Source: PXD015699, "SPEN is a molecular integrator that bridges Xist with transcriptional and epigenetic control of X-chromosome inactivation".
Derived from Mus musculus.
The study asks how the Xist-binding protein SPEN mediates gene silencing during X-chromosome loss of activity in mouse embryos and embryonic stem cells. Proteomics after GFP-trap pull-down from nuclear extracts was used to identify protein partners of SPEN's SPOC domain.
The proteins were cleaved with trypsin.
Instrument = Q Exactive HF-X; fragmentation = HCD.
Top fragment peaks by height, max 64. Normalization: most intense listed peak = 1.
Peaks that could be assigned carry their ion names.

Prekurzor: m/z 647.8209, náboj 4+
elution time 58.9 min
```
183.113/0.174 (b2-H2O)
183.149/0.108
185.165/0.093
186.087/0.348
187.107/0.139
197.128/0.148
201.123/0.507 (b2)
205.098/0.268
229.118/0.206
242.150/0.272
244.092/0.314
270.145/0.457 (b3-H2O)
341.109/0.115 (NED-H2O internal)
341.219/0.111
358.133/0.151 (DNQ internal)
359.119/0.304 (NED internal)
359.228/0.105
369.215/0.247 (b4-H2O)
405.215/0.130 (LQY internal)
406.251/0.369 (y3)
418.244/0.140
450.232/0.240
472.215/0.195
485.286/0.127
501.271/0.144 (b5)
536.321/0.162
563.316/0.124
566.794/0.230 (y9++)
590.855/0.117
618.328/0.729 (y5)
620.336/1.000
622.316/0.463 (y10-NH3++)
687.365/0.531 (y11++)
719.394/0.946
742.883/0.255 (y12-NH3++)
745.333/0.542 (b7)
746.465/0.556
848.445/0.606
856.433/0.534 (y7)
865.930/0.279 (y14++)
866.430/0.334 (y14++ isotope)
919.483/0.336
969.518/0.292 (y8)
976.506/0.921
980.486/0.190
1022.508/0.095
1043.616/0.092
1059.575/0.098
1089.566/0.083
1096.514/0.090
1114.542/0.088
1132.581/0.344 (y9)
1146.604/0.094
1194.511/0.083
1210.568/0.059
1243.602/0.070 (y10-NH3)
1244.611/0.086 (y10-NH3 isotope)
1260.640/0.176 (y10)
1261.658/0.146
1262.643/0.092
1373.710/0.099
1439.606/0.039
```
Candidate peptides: {"LSSVNEDLDNQLQYLHTPDMKK": "very strong"}
Mods: none
Chemical formula: C111H178N30O39S
Cleavages seen: 11 of 21
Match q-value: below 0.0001
Source protein: Structural maintenance of chromosomes flexible hinge domain-containing protein 1 (Smchd1, Q6P5D8)
Location: 1920-1941
Species: Mus musculus
Observed mass: 2587.254 Da